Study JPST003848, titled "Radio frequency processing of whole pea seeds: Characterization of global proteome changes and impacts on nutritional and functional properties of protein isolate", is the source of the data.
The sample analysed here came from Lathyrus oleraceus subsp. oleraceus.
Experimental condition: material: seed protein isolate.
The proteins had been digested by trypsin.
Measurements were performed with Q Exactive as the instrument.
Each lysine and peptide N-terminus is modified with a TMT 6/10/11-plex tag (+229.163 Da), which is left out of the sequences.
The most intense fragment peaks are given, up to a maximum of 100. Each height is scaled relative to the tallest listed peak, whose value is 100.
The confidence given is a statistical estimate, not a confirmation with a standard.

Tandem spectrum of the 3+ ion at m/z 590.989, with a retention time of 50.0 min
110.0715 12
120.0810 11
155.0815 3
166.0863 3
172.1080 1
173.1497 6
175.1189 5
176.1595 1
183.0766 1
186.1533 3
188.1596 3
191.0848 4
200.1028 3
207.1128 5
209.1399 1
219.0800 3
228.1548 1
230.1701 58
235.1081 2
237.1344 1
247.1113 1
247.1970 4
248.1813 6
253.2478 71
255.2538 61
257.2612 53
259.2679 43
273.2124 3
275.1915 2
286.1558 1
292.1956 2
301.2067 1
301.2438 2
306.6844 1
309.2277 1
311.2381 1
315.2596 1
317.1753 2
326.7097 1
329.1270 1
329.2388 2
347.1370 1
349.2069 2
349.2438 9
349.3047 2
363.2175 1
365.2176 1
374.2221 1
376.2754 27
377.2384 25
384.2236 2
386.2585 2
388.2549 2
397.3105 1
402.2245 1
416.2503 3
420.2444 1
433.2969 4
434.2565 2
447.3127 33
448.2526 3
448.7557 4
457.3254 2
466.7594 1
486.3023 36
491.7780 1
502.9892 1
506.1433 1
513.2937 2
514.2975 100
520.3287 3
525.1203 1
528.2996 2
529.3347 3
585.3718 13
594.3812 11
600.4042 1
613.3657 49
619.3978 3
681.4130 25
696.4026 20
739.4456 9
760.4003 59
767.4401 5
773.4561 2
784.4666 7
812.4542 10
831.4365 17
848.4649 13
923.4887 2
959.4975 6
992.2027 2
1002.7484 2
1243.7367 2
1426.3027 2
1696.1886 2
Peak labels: y1 +K = 376.2754; y2 +A = 447.3127; y3 +F = 594.3812; y4 +S = 681.4130; y5 +M = 812.4542; b1 +F = 377.2384; b2 +H = 514.2975; b3 +V = 613.3657; b4 +M(ox) = 760.4003; b5 +A = 831.4365; b6 +Q = 959.4975; y6-NH3 = 923.4887; b4-CH4SO = 696.4026; b5-CH4SO = 767.4401; a1 = 349.2438; a2 = 486.3023; a3 = 585.3718; int(AQ-CO) = 172.1080; int(M(ox)A-CO) = 191.0848; int(AQ) = 200.1028; int(SF-CO) = 207.1128; int(HV-CO) = 209.1399; int(M(ox)A) = 219.0800; int(SF) = 235.1081; int(HV) = 237.1344; int(VM(ox)) = 247.1113; int(M(ox)AQ) = 347.1370; H immonium = 110.0715; F immonium = 120.0810; cleaved tag = 230.1701
Proposed peptide: FHVM(ox)AQMSFAK, probability 0.99
Mods: oxidation on M4; Calculated monoisotopic mass: 1769.9363 Da; Matched intensity: 59%; Stretches of unproven order: none